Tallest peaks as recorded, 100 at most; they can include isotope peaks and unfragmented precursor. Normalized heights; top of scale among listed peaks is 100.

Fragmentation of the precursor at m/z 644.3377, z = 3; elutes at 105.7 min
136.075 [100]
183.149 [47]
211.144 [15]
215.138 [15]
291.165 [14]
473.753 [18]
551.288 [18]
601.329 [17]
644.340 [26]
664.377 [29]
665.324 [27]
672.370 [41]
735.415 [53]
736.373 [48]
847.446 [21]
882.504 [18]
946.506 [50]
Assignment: HNVSLLAYSPLAGGM(ox)LSGK
Estimated probability: 0.90
Close rivals: nothing close
PTMs: oxidation on M15
Matched intensity: 93%
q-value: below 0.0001
Protein match: NADP-dependent oxidoreductase domain-containing protein (CHLRE_10g461900v5, A0A2K3DBZ5)
Location: 272-290
Taxon: Chlamydomonas reinhardtii
Residues whose order the peaks leave open: H1-L5, Y8-S9, P10-L11, G13-L16, S17-K19
Marked peaks: 136.08: imm. Y | 183.15: int PL-CO | 211.14: int PL | 291.17: y3 | 473.75: y10++ | 551.29: b5 | 601.33: y7-CH4SO | 644.34: p+++ | 664.38: b6 | 665.32: y7 | 672.37: y8-CH4SO | 735.42: b7 | 736.37: y8 | 882.50: y10-CH4SO | 946.51: y10

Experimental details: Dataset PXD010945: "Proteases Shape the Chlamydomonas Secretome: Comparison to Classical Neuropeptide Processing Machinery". The analysed material came from Chlamydomonas reinhardtii. Sample details: material: soluble secretome of mating gametes; extract: SDS-PAGE gel slice, tryptic digest. Digestion protease: trypsin. Instrument: Orbitrap Fusion.